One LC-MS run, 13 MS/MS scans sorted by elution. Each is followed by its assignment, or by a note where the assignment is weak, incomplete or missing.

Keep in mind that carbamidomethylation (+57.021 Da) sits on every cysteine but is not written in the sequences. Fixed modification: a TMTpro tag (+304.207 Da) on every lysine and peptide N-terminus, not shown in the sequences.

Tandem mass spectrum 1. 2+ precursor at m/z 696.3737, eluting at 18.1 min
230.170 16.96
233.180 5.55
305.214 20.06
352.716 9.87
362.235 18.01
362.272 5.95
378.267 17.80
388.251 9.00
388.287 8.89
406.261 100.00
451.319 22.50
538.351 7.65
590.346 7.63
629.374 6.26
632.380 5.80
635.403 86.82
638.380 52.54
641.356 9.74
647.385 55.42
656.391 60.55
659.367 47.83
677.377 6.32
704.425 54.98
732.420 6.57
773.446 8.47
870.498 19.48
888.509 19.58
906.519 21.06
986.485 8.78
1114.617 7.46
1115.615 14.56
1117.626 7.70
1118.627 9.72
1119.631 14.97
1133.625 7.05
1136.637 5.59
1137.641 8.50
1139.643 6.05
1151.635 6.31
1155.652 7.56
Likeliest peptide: TPSS[Phospho]PSK (95%)
Protein match: Transforming acidic coiled-coil-containing protein 2 (Tacc2, Q9JJG0) | Protein's organism: Mus musculus
Peak assignments: 451.319 y1 +K | 538.351 y2 +S | 635.403 y3 +P | 986.485 y6 +PSS[Phospho] | 406.261 b1 +T | 590.346 b3 +PS | 704.425 y4-H3PO4 | 352.716 y4-H3PO4²⁺ | 888.509 y6-H3PO4 | 659.367 b4-H3PO4 | 378.267 a1 | 647.385 precursor-H3PO4²⁺ | 305.214 tag ion

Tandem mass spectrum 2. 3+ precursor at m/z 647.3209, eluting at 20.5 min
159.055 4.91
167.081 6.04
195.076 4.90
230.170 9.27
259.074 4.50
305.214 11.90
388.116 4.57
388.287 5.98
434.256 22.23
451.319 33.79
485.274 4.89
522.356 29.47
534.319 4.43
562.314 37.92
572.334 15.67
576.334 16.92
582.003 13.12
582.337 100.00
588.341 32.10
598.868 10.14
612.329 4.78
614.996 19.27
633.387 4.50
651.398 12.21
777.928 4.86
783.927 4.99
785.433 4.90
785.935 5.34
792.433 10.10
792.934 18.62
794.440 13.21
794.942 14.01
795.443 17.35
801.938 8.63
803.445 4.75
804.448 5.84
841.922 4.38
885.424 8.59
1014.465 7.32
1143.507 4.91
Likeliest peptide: EQLSTSEENS[Phospho]K (35%); or EQLS[Phospho]TSEENSK (25%); or EQLSTS[Phospho]EENSK (15%); or EQLST[Phospho]SEENSK (10%)
The doubt is over which residue is modified.
Protein match: Alpha-S2-casein (CSN1S2, P02663) | Protein's organism: Bos taurus
Peak assignments for the first candidate: 451.319 y1 +K | 434.256 b1 +E | 562.314 b2 +Q | 534.319 a2 | 305.214 tag ion

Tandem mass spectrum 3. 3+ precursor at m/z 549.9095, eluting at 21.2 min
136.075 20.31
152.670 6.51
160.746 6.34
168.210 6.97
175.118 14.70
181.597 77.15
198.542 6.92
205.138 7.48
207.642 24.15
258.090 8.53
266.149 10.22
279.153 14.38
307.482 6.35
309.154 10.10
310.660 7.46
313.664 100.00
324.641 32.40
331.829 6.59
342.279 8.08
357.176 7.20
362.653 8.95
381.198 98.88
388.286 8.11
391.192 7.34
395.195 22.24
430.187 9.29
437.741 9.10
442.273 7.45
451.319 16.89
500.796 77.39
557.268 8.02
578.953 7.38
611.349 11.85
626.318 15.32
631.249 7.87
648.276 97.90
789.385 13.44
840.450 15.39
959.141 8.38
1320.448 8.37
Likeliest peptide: HDS[Phospho]YIPCSER (99%)
Protein match: ARF GTPase-activating protein GIT2 (Git2, Q9JLQ2) | Protein's organism: Mus musculus
Peak assignments: 175.118 y1 +R | 391.192 y3 +SE | 648.276 y5 +PC | 324.641 y5²⁺ | 442.273 b1 +H | 279.153 b2²⁺ +D | 362.653 b3²⁺ +S[Phospho] | 631.249 y5-NH3 | 626.318 b3-H3PO4 | 313.664 b3-H3PO4²⁺ | 789.385 b4-H3PO4 | 395.195 b4-H3PO4²⁺ | 258.090 int(PC) | 136.075 immonium Y

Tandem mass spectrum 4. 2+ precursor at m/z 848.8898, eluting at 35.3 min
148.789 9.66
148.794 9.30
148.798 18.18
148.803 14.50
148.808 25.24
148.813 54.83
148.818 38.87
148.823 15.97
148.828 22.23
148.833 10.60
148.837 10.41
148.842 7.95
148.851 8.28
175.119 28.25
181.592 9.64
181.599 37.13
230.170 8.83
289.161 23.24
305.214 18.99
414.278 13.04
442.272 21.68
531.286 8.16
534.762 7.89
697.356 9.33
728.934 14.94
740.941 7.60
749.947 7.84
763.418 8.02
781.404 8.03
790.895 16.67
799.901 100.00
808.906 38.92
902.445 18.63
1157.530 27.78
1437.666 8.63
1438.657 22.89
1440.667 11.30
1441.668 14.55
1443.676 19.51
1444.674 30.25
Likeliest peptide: HGES[Phospho]AWNLENR (99%)
Protein match: Phosphoglycerate mutase 1 (Pgam1, Q9DBJ1) | Protein's organism: Mus musculus
Peak assignments: 175.119 y1 +R | 289.161 y2 +N | 531.286 y4 +LE | 902.445 y7 +AWN | 442.272 b1 +H | 1157.530 y10-H3PO4 | 697.356 b4-H3PO4 | 534.762 b7-H3PO4²⁺ | 414.278 a1 | 799.901 precursor-H3PO4²⁺ | 305.214 tag ion

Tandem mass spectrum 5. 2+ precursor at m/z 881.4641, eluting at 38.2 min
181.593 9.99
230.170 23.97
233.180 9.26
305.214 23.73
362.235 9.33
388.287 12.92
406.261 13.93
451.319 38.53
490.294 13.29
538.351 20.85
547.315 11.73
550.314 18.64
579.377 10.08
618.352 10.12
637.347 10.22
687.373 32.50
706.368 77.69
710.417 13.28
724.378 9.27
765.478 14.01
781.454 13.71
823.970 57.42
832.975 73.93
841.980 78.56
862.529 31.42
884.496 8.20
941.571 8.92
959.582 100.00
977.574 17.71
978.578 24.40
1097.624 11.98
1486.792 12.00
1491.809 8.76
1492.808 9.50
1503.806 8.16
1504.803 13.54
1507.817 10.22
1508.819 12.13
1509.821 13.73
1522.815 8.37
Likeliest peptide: GQGAS[Phospho]PVAMQK (99%)
Protein match: Vinculin (Vcl, Q64727) | Protein's organism: Mus musculus
Peak assignments: 451.319 y1 +K | 579.377 y2 +Q | 710.417 y3 +M | 781.454 y4 +A | 977.574 y6 +PV | 362.235 b1 +G | 490.294 b2 +Q | 547.315 b3 +G | 618.352 b4 +A | 687.373 b5-H3PO4 | 305.214 tag ion

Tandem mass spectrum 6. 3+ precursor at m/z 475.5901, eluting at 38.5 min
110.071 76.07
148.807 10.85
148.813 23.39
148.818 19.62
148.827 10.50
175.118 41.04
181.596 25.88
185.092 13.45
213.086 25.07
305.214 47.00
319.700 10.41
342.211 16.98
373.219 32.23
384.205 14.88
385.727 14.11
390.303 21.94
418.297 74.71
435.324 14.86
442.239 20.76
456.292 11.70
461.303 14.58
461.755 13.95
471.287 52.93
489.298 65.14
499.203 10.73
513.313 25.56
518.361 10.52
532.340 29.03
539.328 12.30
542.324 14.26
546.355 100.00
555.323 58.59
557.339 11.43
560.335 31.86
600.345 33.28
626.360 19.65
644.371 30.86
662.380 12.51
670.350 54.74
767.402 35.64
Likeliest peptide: LQHSTS[Phospho]VLR (80%); or LQHST[Phospho]SVLR (15%)
The doubt is over which residue is modified.
Protein match: IQ motif and SEC7 domain-containing protein 1 (Iqsec1, Q8R0S2) | Protein's organism: Mus musculus
Peak assignments for the first candidate: 175.118 y1 +R | 418.297 b1 +L | 546.355 b2 +Q | 342.211 b3²⁺ +H | 385.727 b4²⁺ +S | 456.292 y4-H3PO4 | 557.339 y5-H3PO4 | 644.371 y6-H3PO4 | 390.303 a1 | 518.361 a2 | 110.071 immonium H | 305.214 tag ion

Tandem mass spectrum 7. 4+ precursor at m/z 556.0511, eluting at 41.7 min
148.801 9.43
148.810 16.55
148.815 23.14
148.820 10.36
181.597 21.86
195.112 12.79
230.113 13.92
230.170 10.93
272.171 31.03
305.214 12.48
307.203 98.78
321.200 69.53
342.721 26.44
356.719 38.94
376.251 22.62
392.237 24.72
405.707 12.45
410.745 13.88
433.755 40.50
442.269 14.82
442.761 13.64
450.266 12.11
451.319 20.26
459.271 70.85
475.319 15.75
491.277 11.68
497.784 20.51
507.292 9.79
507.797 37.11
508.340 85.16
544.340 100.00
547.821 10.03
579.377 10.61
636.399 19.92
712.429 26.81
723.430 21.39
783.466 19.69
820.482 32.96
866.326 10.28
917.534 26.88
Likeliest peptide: AVS[Phospho]PAATQPPPPSGAGK (99%)
Protein match: Striated muscle-specific serine/threonine-protein kinase (Speg, Q62407) | Protein's organism: Mus musculus
Peak assignments: 451.319 y1 +K | 508.340 y2 +G | 579.377 y3 +A | 636.399 y4 +G | 723.430 y5 +S | 820.482 y6 +P | 410.745 y6²⁺ | 917.534 y7 +P | 459.271 y7²⁺ | 507.797 y8²⁺ +P | 376.251 b1 +A | 475.319 b2 +V | 450.266 y7-H2O²⁺ | 544.340 b3-H3PO4 | 712.429 b5-H3PO4 | 783.466 b6-H3PO4 | 195.112 int(PP) | 230.113 int(TQ) | 305.214 tag ion

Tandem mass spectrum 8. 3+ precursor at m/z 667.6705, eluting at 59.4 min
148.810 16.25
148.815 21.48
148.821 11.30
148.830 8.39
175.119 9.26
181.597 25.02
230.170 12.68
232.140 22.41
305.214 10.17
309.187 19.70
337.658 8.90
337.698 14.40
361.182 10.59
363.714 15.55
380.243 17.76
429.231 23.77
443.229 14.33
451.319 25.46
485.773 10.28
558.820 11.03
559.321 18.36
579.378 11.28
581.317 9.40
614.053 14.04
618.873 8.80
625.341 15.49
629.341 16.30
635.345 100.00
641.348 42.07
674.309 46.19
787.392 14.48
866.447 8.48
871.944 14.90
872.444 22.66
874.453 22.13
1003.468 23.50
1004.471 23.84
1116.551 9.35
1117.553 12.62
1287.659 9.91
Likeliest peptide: RSS[Phospho]GLISELPSEEGR (65%); or RS[Phospho]SGLISELPSEEGR (30%)
The doubt is over which residue is modified.
Protein match: F-actin-uncapping protein LRRC16A (Carmil1, Q6EDY6) | Protein's organism: Mus musculus
Peak assignments for the first candidate: 175.119 y1 +R | 232.140 y2 +G | 361.182 y3 +E | 674.309 y6 +PSE | 337.658 y6²⁺ | 787.392 y7 +L | 1003.468 y9 +SE | 1116.551 y10 +I | 443.229 b5²⁺ | 309.187 b3-H3PO4²⁺ | 337.698 b4-H3PO4²⁺ | 558.820 b8-H3PO4²⁺ | 305.214 tag ion | 1004.471 y9 isotope | 1117.553 y10 isotope

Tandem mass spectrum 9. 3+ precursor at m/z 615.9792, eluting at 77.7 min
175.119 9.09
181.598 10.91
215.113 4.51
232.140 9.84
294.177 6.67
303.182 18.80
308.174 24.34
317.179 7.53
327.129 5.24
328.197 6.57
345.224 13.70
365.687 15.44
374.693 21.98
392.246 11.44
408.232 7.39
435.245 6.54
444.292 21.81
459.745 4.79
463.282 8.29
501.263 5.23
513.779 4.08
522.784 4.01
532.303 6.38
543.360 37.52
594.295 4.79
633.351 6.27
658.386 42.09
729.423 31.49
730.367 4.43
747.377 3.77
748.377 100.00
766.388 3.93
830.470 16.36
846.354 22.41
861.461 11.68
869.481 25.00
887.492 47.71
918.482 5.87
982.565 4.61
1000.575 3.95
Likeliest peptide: SAS[Phospho]TDLGTADVVLGR (85%); or SAST[Phospho]DLGTADVVLGR (15%)
The doubt is over which residue is modified.
Protein match: R3H domain-containing protein 2 (R3hdm2, Q80TM6) | Protein's organism: Mus musculus
Peak assignments for the first candidate: 175.119 y1 +R | 232.140 y2 +G | 345.224 y3 +L | 444.292 y4 +V | 543.360 y5 +V | 658.386 y6 +D | 729.423 y7 +A | 830.470 y8 +T | 887.492 y9 +G | 1000.575 y10 +L | 392.246 b1 +S | 463.282 b2 +A | 846.354 b5 +S[Phospho]TD | 215.113 y2-NH3 | 328.197 y3-NH3 | 869.481 y9-H2O | 435.245 y9-H2O²⁺ | 982.565 y10-H2O | 532.303 b3-H3PO4 | 633.351 b4-H3PO4 | 748.377 b5-H3PO4 | 861.461 b6-H3PO4 | 918.482 b7-H3PO4

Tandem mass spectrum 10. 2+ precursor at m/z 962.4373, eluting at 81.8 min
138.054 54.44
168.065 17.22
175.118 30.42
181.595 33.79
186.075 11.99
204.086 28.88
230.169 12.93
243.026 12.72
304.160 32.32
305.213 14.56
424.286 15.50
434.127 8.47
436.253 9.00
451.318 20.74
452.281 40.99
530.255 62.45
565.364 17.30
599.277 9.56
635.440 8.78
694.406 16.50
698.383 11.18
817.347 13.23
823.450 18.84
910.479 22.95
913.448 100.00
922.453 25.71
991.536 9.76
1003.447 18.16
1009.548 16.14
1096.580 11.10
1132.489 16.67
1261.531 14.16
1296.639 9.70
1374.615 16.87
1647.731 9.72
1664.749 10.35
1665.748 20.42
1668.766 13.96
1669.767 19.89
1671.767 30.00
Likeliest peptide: FLEESVSMS[Phospho]PEER (99%)
Peak assignments: 175.118 y1 +R | 304.160 y2 +E | 530.255 y4 +PE | 452.281 b1 +F | 565.364 b2 +L | 694.406 b3 +E | 823.450 b4 +E | 910.479 b5 +S | 1009.548 b6 +V | 1096.580 b7 +S | 599.277 y5-H3PO4 | 817.347 y7-H3PO4 | 1003.447 y9-H3PO4 | 1132.489 y10-H3PO4 | 1261.531 y11-H3PO4 | 1374.615 y12-H3PO4 | 991.536 b6-H2O | 1296.639 b9-H3PO4 | 424.286 a1 | 913.448 precursor-H3PO4²⁺ | 305.213 tag ion

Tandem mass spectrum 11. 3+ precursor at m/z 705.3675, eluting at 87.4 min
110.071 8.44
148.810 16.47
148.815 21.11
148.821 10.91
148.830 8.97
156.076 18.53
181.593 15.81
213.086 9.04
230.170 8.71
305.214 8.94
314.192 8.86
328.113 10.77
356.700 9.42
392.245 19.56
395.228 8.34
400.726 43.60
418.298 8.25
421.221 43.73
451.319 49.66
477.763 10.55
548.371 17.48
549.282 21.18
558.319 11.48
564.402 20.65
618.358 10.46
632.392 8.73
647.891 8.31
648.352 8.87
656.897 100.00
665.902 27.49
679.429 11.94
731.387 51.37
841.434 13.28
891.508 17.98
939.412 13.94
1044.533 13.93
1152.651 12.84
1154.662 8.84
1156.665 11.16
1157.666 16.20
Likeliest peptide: EDVT[Phospho]PPLSPDDLK (80%); or EDVTPPLS[Phospho]PDDLK (20%)
The doubt is over which residue is modified.
Protein match: Microtubule cross-linking factor 1 (Mtcl1, Q3UHU5) | Protein's organism: Mus musculus
Peak assignments for the first candidate: 451.319 y1 +K | 564.402 y2 +L | 679.429 y3 +D | 891.508 y5 +PD | 549.282 b2 +ED | 648.352 b3 +V | 731.387 b4-H3PO4 | 328.113 int(PDD) | 395.228 int(PPLS) | 305.214 tag ion

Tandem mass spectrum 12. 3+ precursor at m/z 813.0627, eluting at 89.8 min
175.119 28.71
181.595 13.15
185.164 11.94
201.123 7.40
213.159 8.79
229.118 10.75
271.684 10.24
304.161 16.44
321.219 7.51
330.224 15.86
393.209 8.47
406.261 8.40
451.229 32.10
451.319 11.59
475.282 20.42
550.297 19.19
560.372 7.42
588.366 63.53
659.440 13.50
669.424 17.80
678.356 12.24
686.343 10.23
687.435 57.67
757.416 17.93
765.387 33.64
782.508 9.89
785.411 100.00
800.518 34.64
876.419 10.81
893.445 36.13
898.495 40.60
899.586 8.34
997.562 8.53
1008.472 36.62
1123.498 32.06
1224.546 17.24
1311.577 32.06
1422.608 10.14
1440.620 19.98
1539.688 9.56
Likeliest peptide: TS[Phospho]LVIVESTDDQSQVFER (98%)
Protein match: Ankyrin-2 (Ank2, Q8C8R3) | Protein's organism: Mus musculus
Peak assignments: 175.119 y1 +R | 304.161 y2 +E | 451.229 y3 +F | 550.297 y4 +V | 678.356 y5 +Q | 765.387 y6 +S | 893.445 y7 +Q | 1008.472 y8 +D | 1123.498 y9 +D | 1224.546 y10 +T | 1311.577 y11 +S | 1440.620 y12 +E | 1539.688 y13 +V | 876.419 y15²⁺ +VI | 406.261 b1 +T | 686.343 b3 +S[Phospho]L | 785.411 b4 +V | 898.495 b5 +I | 997.562 b6 +V | 1422.608 y12-H2O | 475.282 b2-H3PO4 | 588.366 b3-H3PO4 | 687.435 b4-H3PO4 | 800.518 b5-H3PO4 | 899.586 b6-H3PO4 | 757.416 a4 | 185.164 int(LV-CO) | 201.123 int(VE-CO) | 213.159 int(LV) | 229.118 int(VE)

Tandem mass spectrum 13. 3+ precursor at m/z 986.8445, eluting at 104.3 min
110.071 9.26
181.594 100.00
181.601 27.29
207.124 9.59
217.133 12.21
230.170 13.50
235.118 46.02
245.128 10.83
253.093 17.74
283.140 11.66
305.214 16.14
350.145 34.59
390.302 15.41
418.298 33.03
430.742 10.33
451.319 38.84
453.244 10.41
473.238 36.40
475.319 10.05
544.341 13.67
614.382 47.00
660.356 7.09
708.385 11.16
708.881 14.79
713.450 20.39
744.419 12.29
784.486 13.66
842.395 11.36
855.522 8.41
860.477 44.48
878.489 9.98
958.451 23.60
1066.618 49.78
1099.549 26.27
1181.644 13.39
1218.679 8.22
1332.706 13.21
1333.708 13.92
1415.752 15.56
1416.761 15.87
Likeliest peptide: IGS[Phospho]TTNPFLDIPHDPNAAVYK (85%); or IGST[Phospho]TNPFLDIPHDPNAAVYK (10%)
The doubt is over which residue is modified.
Protein match: PH and SEC7 domain-containing protein 3 (Psd3, Q2PFD7) | Protein's organism: Mus musculus
Peak assignments for the first candidate: 451.319 y1 +K | 614.382 y2 +Y | 713.450 y3 +V | 784.486 y4 +A | 855.522 y5 +A | 1066.618 y7 +PN | 1181.644 y8 +D | 1415.752 y10 +PH | 708.385 y10²⁺ | 418.298 b1 +I | 475.319 b2 +G | 958.451 b6 | 544.341 b3-H3PO4 | 860.477 b6-H3PO4 | 1332.706 b10-H3PO4 | 390.302 a1 | 207.124 int(PH-CO) | 217.133 int(PF-CO) | 235.118 int(PH) | 245.128 int(PF) | 253.093 int(HD) | 283.140 int(PNA) | 350.145 int(PHD) | 453.244 int(PNAAV) | 473.238 int(PFLD) | 110.071 immonium H | 305.214 tag ion | 708.881 y10²⁺ isotope | 1333.708 b10-H3PO4 isotope | 1416.761 y10 isotope

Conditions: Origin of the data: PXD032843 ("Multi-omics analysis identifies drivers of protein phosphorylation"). The analysed material came from Mus musculus. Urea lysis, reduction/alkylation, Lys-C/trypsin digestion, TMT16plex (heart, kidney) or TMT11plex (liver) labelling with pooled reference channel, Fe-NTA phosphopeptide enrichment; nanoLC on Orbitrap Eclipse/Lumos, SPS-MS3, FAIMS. The peptides come from proteins digested with trypsin. Frag. method: HCD.